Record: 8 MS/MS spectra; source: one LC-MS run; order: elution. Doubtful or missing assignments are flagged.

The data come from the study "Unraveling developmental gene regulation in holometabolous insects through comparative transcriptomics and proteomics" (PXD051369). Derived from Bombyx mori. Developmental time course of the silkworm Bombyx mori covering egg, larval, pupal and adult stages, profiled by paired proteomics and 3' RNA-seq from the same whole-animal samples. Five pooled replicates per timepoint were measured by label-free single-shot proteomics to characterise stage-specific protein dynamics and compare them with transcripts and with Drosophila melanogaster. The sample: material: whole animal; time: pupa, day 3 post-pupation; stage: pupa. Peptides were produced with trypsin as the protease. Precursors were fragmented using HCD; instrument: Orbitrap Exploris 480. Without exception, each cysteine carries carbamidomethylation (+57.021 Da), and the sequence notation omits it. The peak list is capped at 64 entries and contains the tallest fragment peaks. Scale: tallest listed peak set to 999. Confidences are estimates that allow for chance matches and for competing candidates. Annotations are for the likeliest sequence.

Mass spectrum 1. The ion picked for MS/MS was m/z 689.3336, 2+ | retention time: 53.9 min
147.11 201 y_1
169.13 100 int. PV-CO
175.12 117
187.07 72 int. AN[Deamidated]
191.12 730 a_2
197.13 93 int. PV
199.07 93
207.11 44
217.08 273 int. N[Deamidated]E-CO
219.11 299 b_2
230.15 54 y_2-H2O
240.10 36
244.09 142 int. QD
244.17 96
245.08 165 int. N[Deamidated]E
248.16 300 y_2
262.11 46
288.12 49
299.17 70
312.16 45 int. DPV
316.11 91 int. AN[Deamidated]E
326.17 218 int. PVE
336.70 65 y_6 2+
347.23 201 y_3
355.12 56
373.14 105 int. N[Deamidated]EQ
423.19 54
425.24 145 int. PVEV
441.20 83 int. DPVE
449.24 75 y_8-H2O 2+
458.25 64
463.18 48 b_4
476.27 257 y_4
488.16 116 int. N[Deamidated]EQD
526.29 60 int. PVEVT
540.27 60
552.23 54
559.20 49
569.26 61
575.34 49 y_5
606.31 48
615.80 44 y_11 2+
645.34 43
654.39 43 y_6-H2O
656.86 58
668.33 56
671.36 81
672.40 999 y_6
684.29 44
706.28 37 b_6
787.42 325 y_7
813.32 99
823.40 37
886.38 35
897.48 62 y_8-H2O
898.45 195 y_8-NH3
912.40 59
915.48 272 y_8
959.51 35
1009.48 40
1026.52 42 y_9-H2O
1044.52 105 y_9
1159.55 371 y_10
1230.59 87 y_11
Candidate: FAN[Deamidated]EQDPVEVTK
Confidence: 99%
Alternatives: -

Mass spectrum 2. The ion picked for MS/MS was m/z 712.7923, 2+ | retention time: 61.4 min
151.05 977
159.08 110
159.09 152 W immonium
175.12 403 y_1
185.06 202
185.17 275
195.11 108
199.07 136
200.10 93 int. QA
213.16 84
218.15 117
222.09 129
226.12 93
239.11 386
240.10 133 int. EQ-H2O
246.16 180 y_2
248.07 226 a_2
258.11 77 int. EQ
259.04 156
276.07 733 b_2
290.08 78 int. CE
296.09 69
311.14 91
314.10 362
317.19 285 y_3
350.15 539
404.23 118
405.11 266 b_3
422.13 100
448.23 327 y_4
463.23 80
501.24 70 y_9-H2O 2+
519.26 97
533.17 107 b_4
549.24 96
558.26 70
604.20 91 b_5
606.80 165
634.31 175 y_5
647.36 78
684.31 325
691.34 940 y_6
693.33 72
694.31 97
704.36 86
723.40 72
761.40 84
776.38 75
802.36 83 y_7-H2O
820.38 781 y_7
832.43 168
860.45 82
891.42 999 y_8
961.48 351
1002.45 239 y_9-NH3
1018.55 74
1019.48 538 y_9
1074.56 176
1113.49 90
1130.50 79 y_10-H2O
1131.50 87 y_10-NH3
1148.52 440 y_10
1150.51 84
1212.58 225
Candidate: DCEQAEGWMAAR as its M+1 isotope
Confidence: 99%
Alternatives: -

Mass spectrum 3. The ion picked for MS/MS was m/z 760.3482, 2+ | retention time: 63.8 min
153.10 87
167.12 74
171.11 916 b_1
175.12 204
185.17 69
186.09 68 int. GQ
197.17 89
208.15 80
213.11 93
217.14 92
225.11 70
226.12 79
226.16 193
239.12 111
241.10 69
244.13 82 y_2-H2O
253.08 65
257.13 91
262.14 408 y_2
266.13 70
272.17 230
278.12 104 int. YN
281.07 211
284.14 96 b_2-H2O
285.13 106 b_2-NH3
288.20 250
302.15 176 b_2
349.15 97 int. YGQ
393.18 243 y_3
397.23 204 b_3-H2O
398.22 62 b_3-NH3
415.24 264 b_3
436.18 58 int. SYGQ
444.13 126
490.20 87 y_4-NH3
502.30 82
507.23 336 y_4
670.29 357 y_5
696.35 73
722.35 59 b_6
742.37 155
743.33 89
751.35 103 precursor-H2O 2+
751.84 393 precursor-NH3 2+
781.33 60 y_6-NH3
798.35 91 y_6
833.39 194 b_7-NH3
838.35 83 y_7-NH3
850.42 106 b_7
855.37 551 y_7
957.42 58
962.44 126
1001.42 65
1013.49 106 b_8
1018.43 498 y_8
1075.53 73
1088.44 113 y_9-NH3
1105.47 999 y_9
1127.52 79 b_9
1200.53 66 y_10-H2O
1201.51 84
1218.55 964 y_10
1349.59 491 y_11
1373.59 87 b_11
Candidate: [Acetyl]-KMLSYGQYNMDK
Confidence: 90%
Alternatives: -

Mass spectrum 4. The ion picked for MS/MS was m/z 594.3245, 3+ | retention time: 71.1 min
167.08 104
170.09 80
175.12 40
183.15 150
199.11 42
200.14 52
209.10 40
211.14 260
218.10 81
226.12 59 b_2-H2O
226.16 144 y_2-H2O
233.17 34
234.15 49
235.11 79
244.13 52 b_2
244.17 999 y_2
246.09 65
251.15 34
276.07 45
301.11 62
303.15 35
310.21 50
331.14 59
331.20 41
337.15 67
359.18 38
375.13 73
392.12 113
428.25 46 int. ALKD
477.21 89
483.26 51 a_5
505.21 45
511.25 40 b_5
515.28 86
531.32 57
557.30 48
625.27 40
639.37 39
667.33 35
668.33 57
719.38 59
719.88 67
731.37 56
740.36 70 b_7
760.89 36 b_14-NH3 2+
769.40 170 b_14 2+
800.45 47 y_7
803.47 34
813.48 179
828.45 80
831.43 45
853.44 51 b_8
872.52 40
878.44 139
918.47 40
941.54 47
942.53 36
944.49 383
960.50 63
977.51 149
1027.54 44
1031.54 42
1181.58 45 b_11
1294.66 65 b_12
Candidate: DKD[Dehydrated]GITQLQEALKDPK
Confidence: 40%
Alternatives: D[Dehydrated]KDGITQLQEALKDPK 35%; DKDGIT[Dehydrated]QLQEALKDPK 10%; another sequence or form 15%
These differ only in where the modification sits.

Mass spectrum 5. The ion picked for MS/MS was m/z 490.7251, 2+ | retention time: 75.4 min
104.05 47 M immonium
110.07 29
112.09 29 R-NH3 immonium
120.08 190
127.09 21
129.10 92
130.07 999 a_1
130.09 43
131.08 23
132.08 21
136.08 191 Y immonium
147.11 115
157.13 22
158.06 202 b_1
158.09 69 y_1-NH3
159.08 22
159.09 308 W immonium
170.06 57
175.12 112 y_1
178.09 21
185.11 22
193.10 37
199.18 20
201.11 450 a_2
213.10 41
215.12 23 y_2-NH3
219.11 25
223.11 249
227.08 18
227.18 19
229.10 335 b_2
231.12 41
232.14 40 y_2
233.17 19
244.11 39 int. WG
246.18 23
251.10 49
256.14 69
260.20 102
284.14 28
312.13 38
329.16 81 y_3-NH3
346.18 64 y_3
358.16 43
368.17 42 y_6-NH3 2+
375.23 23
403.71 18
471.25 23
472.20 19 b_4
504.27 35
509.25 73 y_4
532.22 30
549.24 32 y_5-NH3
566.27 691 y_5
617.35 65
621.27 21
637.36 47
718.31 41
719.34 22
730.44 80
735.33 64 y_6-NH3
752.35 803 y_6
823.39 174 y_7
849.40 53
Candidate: [Delta:H(2)C(2)]-MAWGYNGR
Confidence: 90%
Alternatives: -

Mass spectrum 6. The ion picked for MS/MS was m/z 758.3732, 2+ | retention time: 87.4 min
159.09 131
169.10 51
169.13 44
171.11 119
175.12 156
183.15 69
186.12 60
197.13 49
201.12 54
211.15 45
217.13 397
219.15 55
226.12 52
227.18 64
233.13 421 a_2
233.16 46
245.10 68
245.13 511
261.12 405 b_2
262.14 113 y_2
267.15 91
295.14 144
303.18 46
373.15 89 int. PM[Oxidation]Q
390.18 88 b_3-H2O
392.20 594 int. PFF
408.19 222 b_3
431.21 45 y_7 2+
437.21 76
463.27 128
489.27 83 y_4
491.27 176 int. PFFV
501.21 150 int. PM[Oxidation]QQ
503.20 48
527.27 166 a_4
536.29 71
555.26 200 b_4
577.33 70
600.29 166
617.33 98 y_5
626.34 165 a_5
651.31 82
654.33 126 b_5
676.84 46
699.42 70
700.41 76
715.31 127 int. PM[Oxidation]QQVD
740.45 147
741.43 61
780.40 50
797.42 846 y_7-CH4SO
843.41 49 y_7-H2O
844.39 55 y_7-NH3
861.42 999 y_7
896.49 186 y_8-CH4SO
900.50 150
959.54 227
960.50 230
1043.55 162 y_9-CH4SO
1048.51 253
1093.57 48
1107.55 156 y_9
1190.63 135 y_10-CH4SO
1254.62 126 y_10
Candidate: YPFFVPM[Oxidation]QQVDK as its M+1 isotope
Confidence: 90%
Alternatives: YPFFVP[Oxidation]MQQVDK as its M+1 isotope 10%
These differ only in where the modification sits.

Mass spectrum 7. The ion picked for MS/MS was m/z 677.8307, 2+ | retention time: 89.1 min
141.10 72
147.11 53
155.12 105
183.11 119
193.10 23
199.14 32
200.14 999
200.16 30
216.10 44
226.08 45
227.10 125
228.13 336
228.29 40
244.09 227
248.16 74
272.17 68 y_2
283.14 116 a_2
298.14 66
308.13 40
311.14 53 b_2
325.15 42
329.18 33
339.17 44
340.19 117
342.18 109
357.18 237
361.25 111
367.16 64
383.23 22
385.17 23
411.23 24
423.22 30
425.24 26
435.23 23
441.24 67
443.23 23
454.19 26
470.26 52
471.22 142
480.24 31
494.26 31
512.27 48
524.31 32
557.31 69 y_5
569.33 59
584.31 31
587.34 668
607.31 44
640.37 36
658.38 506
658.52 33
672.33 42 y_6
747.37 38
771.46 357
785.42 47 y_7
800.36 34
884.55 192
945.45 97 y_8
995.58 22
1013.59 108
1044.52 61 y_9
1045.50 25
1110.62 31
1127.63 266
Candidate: FYVCLN[Deamidated]GVEPR
Confidence: 80%
Alternatives: another sequence or form 20%

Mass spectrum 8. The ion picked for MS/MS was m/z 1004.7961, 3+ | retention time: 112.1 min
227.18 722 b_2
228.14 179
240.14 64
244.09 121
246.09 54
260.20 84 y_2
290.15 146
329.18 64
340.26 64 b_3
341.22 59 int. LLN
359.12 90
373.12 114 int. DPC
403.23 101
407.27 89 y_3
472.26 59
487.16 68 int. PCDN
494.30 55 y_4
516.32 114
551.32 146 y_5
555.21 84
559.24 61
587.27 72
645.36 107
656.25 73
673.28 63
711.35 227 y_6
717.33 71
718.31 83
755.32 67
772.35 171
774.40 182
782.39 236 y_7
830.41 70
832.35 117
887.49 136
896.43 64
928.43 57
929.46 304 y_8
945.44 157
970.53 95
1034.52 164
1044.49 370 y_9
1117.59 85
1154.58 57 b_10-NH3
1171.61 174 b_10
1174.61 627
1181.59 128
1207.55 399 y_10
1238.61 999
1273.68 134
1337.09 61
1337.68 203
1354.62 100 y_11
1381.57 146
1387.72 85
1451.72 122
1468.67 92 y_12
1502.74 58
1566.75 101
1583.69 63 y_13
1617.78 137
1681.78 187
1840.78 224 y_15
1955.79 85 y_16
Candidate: LLLNMDEKVDPCDNFYDFACGSFLK as its M+1 isotope
Confidence: 99%
Alternatives: -